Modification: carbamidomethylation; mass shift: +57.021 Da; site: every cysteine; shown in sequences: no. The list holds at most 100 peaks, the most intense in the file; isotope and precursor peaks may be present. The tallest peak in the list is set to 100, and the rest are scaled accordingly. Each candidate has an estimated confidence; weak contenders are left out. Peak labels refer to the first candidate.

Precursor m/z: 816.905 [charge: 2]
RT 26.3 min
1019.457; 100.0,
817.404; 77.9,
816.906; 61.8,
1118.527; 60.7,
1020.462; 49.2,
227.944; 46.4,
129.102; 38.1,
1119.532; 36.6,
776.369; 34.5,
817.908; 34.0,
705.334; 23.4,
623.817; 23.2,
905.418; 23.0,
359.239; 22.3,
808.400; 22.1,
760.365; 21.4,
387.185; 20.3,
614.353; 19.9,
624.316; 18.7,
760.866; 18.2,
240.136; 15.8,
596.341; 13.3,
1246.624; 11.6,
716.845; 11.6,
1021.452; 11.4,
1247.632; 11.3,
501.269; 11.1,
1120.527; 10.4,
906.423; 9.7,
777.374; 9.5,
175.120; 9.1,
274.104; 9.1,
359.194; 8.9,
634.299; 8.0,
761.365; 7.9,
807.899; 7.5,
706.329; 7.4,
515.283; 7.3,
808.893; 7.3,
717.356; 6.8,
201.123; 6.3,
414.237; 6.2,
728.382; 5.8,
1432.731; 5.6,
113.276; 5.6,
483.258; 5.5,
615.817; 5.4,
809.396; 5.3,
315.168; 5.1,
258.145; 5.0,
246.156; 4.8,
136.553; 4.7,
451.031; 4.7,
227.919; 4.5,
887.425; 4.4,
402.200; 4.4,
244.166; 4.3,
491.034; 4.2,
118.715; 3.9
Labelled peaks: 175.120 = y1 +R | 246.156 = y2 +A | 359.239 = y3 +I | 634.299 = y5 +CD | 705.334 = y6 +A | 776.369 = y7 +A | 905.418 = y8 +E | 1019.457 = y9 +N | 1118.527 = y10 +V | 1246.624 = y11 +K | 623.817 = y11^2 | 716.845 = y13^2 +GE | 760.365 = y14^2 +S | 201.123 = b2 +IS | 258.145 = b3 +G | 387.185 = b4 +E | 515.283 = b5 +K | 614.353 = b6 +V | 240.136 = b3-H2O | 596.341 = b6-H2O | 359.194 = a4 | 807.899 = precursor-H2O^2 | 808.400 = precursor-NH3^2 | 816.906 = precursor^2 | 274.104 = int SGE | 315.168 = int GEK | 402.200 = int SGEK | 414.237 = int GEKV | 624.316 = y11^2 13C | 760.866 = y14^2 13C | 761.365 = y14^2 13C2 | 777.374 = y7 13C | 817.404 = precursor^2 13C | 817.908 = precursor^2 13C2 | 906.423 = y8 13C | 1020.462 = y9 13C | 1119.532 = y10 13C | 1120.527 = y10 13C2 | 1247.632 = y11 13C
Leading candidate: ISGEKVNEAACDIAR
ID confidence: near certain, 99%
Formula: C66H113N21O25S; Calculated mass: 1631.7937 Da; Intensity explained: 82%; Source protein: Betaine--homocysteine S-methyltransferase 1 (BHMT, A0A0N8EUD2); Species: Heterocephalus glaber; Residues whose order the peaks leave open: C11-D12

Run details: Organisms in this study: Mus musculus and Heterocephalus glaber. Tissue homogenized in RIPA, SDS-PAGE, gel bands (22-65 kDa) excised, reduced, alkylated, trypsin digested, StageTip cleanup; nanoLC C18 on Orbitrap Exploris 480 with FAIMS (-40/-60 V), DDA top 12. Recorded for this sample: extract: in-gel tryptic digest. Digestion: trypsin. Instrument = Orbitrap Exploris 480; fragmentation = HCD.